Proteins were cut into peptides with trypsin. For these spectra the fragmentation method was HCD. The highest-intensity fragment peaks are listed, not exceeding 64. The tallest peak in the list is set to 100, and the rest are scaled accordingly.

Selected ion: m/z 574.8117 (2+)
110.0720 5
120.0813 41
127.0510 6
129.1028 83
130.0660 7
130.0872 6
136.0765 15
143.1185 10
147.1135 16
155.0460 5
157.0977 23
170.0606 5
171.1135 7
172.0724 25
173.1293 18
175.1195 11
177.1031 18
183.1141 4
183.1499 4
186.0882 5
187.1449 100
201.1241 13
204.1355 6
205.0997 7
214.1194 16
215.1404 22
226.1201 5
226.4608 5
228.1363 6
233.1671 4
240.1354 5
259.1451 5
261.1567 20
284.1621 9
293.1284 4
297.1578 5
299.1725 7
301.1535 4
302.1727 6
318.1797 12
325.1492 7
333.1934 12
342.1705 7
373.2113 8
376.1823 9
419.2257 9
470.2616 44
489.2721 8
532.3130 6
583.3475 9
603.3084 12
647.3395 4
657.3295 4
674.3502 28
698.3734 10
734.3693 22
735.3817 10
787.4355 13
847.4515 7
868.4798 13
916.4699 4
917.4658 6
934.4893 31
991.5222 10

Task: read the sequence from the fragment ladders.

Precursor (2+) at m/z 574.8117: neutral mass 1147.609 Da.

Stepping through the y ions from the C-terminus, beginning from water plus a proton (19.018):
y1 147.1135: +128.0957 = K
y2 204.1355: +57.0220 = G
y3 318.1797: +114.0442 = N
y4 419.2257: +101.0460 = T
y5 532.3130: +113.0873 = L/I
y6 647.3395: +115.0265 = D
y7 734.3693: +87.0298 = S
y8 847.4515: +113.0822 = L/I
y9 934.4893: +87.0378 = S
Gap from the last y ion to MH+: 214.13 = a gap (could be L/I + T, in either order)

b series, read from the N-terminus, starting from a proton (1.007):
b2 215.1404: +214.1331 = a gap (could be L/I + T, in either order)
b3 302.1727: +87.0323 = S

Result: <214.1331>SLSDLTNGK, incomplete where a mass is shown. Each L may be isoleucine.

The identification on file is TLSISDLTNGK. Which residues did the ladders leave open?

214.1331 Da is TL, whose residues add up to 214.132.
Total: 1147.608 Da calculated, 1147.609 Da from the precursor.

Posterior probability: 0.99
Ion assignments: y1 at 147.1135, y2 at 204.1355, y3 at 318.1797, y4 at 419.2257, y5 at 532.3130, y6 at 647.3395, y7 at 734.3693, y8 at 847.4515, y9 at 934.4893, b2 at 215.1404, b3 at 302.1727, y1-H2O at 129.1028, y1-NH3 at 130.0872, y3-NH3 at 301.1535, y9-H2O at 916.4699, y9-NH3 at 917.4658, b3-H2O at 284.1621, a2 at 187.1449